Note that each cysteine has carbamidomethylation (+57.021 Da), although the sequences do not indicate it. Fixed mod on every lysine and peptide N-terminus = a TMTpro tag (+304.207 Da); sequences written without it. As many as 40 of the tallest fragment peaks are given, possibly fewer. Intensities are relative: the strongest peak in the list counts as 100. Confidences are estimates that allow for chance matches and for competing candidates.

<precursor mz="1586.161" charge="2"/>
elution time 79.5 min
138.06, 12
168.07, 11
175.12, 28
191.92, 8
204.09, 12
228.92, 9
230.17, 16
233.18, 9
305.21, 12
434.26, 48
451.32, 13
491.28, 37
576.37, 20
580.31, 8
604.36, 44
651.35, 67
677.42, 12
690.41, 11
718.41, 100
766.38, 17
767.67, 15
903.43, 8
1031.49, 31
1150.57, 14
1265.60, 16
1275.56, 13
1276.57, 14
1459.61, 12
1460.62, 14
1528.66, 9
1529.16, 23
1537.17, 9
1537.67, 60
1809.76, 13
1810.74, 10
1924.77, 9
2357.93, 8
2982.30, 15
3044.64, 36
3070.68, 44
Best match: EGINPGYDDYADS(ph)DEDQHDAYLER - 0.90; EGINPGYDDY(ph)ADSDEDQHDAYLER - 0.05
Calculated mass: 3170.2951 Da
Matched intensity: 56%
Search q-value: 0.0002
Order taken from the database: G2-I3, P5-D8, Y10-D14, E15-D16, Y21-E23
Ion assignments under the best match: 175.12 y1+; 305.21 cleaved tag; 434.26 b1+; 576.37 a3+; 580.31 y4+; 604.36 b3+; 651.35 y5+; 690.41 a4+; 718.41 b4+; 766.38 y6+; 903.43 y7+; 1031.49 y8+; 1150.57 b8+; 1265.60 b9+; 1275.56 y10+; 1276.57 y10+ iso1; 1459.61 y12-H3PO4+; 1460.62 y12-H3PO4+ iso1; 1537.17 p-H3PO4++

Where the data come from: Species of origin: Mus musculus. Sample conditions: material: whole brain; time: postnatal day 21; extract: phosphopeptide immunoaffinity enrichment. For digestion, trypsin was used. The spectra come from Orbitrap Fusion, and fragmentation was by HCD.